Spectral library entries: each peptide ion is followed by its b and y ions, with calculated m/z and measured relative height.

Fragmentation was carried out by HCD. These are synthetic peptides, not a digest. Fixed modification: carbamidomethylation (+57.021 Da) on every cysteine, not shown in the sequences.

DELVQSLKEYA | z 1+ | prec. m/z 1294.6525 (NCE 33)
245.077	50	b2
253.118	2	y2
358.161	100	b3
382.161	2	y3
457.229	49	b4
510.256	36	y4
585.288	8	b5
623.340	10	y5
672.320	22	b6
710.372	9	y6
785.404	4	b7
838.430	5	y7
913.499	1	b8
937.499	3	y8
1042.542	34	b9
1050.583	1	y9
1179.626	2	y10
1205.605	9	b10

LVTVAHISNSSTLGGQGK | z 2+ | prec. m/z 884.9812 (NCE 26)
446.236	40	y5
621.372	40	b6
643.328	40	y13^2
678.847	40	y14^2
728.381	20	y15^2
734.456	80	b7
778.905	80	y16^2
1035.506	100	y11
1148.591	40	y12
1285.650	60	y13
1356.687	20	y14

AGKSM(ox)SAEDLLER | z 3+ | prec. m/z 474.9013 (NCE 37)
129.066	6	b2
175.119	67	y1
209.126	2	y3^2
246.118	5	b5^2
257.161	6	b3
265.668	1	y4^2
289.634	10	b6^2
304.162	45	y2
325.152	2	b7^2
344.193	7	b4
417.246	100	y3
447.187	1	b9^2
491.228	12	b5
530.330	87	y4
578.260	30	b6
645.357	87	y5
649.297	9	b7
676.330	1	y12^2
774.399	72	y6
778.340	4	b8
845.436	8	y7
893.367	12	b9
932.468	7	y8
1166.536	1	y10

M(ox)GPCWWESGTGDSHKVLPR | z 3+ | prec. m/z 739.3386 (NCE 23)
627.333	50	y12^2
691.855	50	y13^2
784.894	100	y14^2
877.934	50	y15^2
1006.476	25	y17^2

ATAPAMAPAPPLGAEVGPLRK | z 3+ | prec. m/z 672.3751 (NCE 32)
147.113	2	y1
173.092	2	b2
335.224	1	y6^2
341.182	1	b4
412.219	1	b5
513.351	3	y4
543.260	1	b6
568.843	5	y11^2
570.372	10	y5
614.297	1	b7
617.369	100	y12^2
652.888	5	y13^2
669.441	6	y6
701.414	26	y14^2
736.933	13	y15^2
798.483	3	y7
802.453	4	y16^2
837.972	3	y17^2
869.520	2	y8
886.498	4	y18^2
926.542	7	y9
1039.626	2	y10
1136.679	7	y11
1233.731	8	y12
1304.769	1	y13
1401.821	5	y14

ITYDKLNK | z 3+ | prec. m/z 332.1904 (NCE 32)
147.113	37	y1
261.156	100	y2
374.240	71	y3
502.335	34	y4
617.362	66	y5

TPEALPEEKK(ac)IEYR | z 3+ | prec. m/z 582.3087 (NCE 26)
199.108	17	b2
328.150	8	b3
338.182	17	y2
375.711	3	y5^2
399.187	10	b4
439.758	8	y6^2
467.225	5	y3
504.280	19	y7^2
512.271	10	b5
580.309	10	y4
583.309	5	b10^2
617.327	100	y9^2
673.869	29	y10^2
709.388	42	y11^2
738.367	5	b7
750.414	12	y5
773.909	66	y12^2
822.436	25	y13^2
878.509	3	y6
1233.647	7	y9

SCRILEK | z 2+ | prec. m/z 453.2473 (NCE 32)
147.113	87	y1
248.070	6	b2
259.131	5	b4^2
276.155	17	y2
315.673	2	b5^2
389.239	8	y3
404.171	39	b3
409.731	8	y6^2
502.324	4	y4
517.255	42	b4
630.339	69	b5
658.425	10	y5
759.382	100	b6
818.455	4	y6

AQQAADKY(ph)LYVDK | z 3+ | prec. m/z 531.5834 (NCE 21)
147.113	4	y1
200.103	52	b2
262.140	5	y2
328.162	7	b3
361.208	4	y3
399.199	3	b4
478.697	5	b8^2
504.744	6	y7^2
524.271	13	y4
535.239	3	b9^2
562.257	5	y8^2
597.776	15	y9^2
616.771	2	b10^2
633.294	54	y10^2
637.356	2	y5
697.324	100	y11^2
761.353	3	y12^2
956.387	4	b8

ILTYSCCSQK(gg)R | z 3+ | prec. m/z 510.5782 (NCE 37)
175.119	28	y1
227.175	24	b2
328.223	4	b3
396.693	3	y5^2
417.257	21	y2
476.708	13	y6^2
520.224	10	y7^2
545.315	20	y3
601.756	4	y8^2
632.347	62	y4
652.280	2	y9^2
792.378	69	y5
952.409	40	y6
1039.441	100	y7
1202.504	13	y8
1303.552	2	y9